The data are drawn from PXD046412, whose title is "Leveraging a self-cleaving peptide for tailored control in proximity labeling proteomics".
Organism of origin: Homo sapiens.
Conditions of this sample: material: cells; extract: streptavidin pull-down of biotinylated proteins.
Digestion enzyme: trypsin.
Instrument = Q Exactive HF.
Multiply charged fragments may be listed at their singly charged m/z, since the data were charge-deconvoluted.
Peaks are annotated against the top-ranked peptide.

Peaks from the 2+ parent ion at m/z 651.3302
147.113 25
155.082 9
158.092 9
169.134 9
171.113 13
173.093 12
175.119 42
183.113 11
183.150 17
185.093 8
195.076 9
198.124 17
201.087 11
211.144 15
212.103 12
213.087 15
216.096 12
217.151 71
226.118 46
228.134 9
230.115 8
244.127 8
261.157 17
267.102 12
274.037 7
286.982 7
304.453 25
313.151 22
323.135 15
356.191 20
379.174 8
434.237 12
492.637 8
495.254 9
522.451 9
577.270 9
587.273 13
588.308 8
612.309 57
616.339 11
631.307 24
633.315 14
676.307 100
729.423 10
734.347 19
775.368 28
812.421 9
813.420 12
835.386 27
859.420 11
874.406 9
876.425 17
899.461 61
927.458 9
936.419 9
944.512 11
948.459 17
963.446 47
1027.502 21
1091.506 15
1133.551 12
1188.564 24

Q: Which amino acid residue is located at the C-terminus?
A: R, that is, arginine.

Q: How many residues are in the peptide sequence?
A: It has 11 residues.

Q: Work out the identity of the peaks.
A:
y1 +R: 175.119
y5: 676.307
y6 +V: 775.368
y7 +T: 876.425
y8 +S: 963.446
y9 +Q: 1091.506
y10 +P: 1188.564
b2 +LP: 211.144
y1-NH3: 158.092
y5-CH4SO: 612.309
y7-CH4SO: 812.421
y8-CH4SO: 899.461
a2: 183.150
int PQS: 313.151

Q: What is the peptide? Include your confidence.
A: LPQSTVPEM[Oxidation]QR
Confidence in the match: 0.99
Next best: none

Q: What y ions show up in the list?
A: y1, y5, y6, y7, y8, y9 and y10.

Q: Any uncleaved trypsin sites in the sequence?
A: Missed cleavages: none.

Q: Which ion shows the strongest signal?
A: Ion: y5. m/z: 676.307. Corresponds to the last 5 residues (PEMQR), charge 1+.

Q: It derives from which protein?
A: Probable ATP-dependent RNA helicase DHX35 (DHX35, Q9H5Z1), residues 414 to 424.